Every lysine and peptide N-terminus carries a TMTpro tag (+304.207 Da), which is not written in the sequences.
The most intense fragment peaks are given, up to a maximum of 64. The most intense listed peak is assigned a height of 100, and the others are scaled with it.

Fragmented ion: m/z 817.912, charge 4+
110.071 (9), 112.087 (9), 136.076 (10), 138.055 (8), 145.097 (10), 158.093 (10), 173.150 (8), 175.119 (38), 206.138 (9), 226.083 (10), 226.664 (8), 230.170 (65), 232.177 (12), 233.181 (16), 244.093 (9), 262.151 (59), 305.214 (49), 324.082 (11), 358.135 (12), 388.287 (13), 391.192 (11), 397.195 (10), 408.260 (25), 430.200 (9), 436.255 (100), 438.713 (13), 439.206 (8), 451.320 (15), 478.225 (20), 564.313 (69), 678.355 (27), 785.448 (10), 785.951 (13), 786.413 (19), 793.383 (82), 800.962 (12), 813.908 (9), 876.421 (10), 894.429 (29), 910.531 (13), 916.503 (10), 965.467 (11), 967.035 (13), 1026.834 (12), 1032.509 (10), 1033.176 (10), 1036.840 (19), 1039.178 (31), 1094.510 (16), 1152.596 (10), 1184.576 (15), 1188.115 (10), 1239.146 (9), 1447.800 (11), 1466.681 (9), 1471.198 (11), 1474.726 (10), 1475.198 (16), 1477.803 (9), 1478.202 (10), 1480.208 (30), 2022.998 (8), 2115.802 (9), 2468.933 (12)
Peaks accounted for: 175.119 -> y_1+; 262.151 -> y_2+; 391.192 -> y_3+; 478.225 -> y_4+; 910.531 -> y_5+; 800.962 -> y_8++; 1152.596 -> y_14++; 1188.115 -> y_15++; 436.255 -> b_1+; 564.313 -> b_2+; 678.355 -> b_3+; 793.383 -> b_4+; 894.429 -> b_5+; 965.467 -> b_6+; 1094.510 -> b_7+; 158.093 -> y_1-NH3+; 876.421 -> b_5-H2O+; 408.260 -> a_1+; 226.083 -> internal-EN-H2O; 244.093 -> internal-EN; 358.135 -> internal-QND; 112.087 -> Imm-R-NH3; 305.214 -> intact tag
Likeliest peptide: MQNDTAENETTEKEEKSESR
How sure: 99%
Other contenders: none close
Formula: C115[13C]21H225N31[15N]6O52S; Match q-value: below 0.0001; Source protein: Caldesmon (CALD1, Q05682); Species: Homo sapiens; Stretches of unproven order: N8-E12, K13-E15

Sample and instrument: The analysed material came from Homo sapiens. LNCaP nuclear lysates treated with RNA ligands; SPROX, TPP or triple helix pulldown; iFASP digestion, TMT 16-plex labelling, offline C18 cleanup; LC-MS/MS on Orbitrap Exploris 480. The sample: strain: LNCaP; material: nuclear lysate. The proteins had been digested by trypsin. Spectra from Orbitrap Exploris 480, fragmentation method HCD.